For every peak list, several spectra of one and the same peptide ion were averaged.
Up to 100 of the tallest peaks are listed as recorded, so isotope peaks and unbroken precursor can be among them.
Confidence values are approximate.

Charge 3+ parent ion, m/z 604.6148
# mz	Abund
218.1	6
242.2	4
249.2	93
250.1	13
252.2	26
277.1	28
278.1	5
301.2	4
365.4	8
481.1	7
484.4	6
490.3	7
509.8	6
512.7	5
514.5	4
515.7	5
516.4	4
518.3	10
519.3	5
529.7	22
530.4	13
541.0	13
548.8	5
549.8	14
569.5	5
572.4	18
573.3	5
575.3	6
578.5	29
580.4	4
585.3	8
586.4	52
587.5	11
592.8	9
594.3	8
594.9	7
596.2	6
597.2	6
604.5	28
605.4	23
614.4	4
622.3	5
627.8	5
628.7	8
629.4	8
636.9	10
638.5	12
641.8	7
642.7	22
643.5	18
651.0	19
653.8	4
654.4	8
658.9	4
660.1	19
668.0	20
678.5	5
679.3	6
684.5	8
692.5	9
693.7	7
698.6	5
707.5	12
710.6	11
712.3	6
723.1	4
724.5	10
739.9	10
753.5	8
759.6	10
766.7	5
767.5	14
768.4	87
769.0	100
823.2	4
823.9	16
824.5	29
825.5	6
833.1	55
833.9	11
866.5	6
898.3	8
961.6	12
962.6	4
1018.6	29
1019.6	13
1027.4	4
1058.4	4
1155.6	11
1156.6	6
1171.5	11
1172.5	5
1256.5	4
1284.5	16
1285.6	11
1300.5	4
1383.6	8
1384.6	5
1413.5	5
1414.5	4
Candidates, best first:
  FEGC[Carbamidomethyl]YHGHADC[Carbamidomethyl]LL[Label:13C(6)]VK, 99%
Elemental formula: C73[13C]6H116N22O23S2
Theoretical neutral mass: 1810.8226 Da
Annotation: 249.2 (a(2)); 277.1 (b(2)); 365.4 (y(3)); 509.8 (y(9)++); 530.4 (b(9)++); 578.5 (y(10)++); 638.5 (y(5)); 651.0 (y(11)-H2O++); 660.1 (y(11)++); 668.0 (b(11)++); 724.5 (b(12)++); 739.9 (y(12)++); 753.5 (y(6)); 759.6 (y(13)-H2O++); 768.4 (y(13)++); 824.5 (y(7)); 825.5 (y(7) M+1); 833.1 (y(14)++); 961.6 (y(8)); 962.6 (y(8) M+1); 1018.6 (y(9)); 1019.6 (y(9) M+1); 1155.6 (y(10)); 1156.6 (y(10) M+1)

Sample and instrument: The sample was prepared from Escherichia coli. Fragmentation mode: HCD. Fragments were measured at unit resolution, so match them within 0.5 m/z.